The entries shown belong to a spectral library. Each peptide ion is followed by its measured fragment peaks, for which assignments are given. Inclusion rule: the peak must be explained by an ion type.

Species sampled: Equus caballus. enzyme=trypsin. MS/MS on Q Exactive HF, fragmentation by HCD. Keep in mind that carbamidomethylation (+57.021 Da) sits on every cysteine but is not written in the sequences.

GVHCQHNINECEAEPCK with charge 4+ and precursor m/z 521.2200
  173.092/6% int. EA-CO
  201.087/7% int. EA
  202.602/7% y3 2+
  226.082/4% int. NE-H2O
  230.095/9% int. PC-CO
  244.095/5% int. NE
  258.091/22% int. PC
  272.070/4% int. EC-H2O
  276.143/5% b3-H2O
  290.082/7% int. EC
  294.156/9% b3
  307.144/24% y2
  404.196/100% y3
  417.177/32% b7 2+
  473.719/17% b8 2+
  515.227/23% y4-H2O
  530.741/32% b9 2+
  531.241/33% b9 2+ M+1
  533.242/11% y4
  586.262/4% y5-H2O
  586.753/10% b10-NH3 2+
  595.262/36% b10 2+
  604.277/41% y5
  675.274/9% b11 2+
  675.778/12% b11 2+ M+1
  715.307/7% y6-H2O
  719.307/5% b6
  733.319/10% y6
  739.797/4% b12 2+
  833.352/8% b7
  946.427/9% b8
Chance of being right: 99%